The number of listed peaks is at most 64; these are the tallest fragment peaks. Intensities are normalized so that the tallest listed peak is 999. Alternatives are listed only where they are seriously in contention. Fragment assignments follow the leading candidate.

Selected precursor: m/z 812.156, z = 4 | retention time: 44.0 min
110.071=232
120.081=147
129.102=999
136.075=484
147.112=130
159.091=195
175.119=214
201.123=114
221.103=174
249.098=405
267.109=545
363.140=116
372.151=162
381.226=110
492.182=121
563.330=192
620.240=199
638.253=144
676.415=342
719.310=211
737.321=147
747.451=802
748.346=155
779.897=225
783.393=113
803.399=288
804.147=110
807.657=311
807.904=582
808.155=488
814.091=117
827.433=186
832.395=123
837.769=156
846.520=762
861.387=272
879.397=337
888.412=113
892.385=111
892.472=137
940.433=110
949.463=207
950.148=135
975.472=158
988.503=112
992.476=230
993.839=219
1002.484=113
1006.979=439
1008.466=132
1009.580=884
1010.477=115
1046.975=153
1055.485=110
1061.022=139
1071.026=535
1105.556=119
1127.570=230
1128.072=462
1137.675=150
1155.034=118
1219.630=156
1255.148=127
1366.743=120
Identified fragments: y1 175.12, y4 563.33, y5 676.42, y6 747.45, y7 846.52, y8 1009.58, y9 1137.68, y11 1366.74, y14^2+ 827.43, y16^2+ 949.46, y17^2+ 1006.98, y18^2+ 1071.03, y19^2+ 1127.57, y21^2+ 1219.63, y22^2+ 1255.15, y26^3+ 993.84, y27^4+ 779.90, b2 267.11, b5 638.25, b6 737.32, b8 879.40, b9 992.48, b10 1105.56, b15^2+ 832.40, b17^2+ 940.43, y13-17^2+ 783.39, b2-18 249.10, b3-18 363.14, b4-18 492.18, b5-18 620.24, b6-18 719.31, b8-18 861.39, prec-18^4+ 807.66, prec-17^4+ 807.90, NEQ internal 372.15, H immonium 110.07, F immonium 120.08, Y immonium 136.08, prec-17^4+ isotope 808.16, y19^2+ isotope 1128.07
Likeliest peptide: EHNEQVAAILKDDEASENDKYVALQFLR
Match probability: 99%
Chemical formula: C141H221N39O49 | Calculated monoisotopic mass: 3244.6000 Da | Intensity explained: 74% | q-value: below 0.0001 | Precursor neutral mass: 3244.595 Da | Residues whose order the peaks leave open: N3-Q5, D13-E14, S16-E17, N18-D19, Q25-L27

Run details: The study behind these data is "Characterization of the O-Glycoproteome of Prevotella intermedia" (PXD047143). Material from Prevotella intermedia ATCC 25611 = DSM 20706 was analysed. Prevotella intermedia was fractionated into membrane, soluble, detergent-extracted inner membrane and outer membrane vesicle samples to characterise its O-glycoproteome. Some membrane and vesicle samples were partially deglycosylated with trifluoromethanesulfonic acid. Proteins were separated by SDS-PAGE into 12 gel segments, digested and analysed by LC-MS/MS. Sample details: strain: ATCC 25611. Protein cleavage by trypsin. Measured on Orbitrap Fusion Lumos.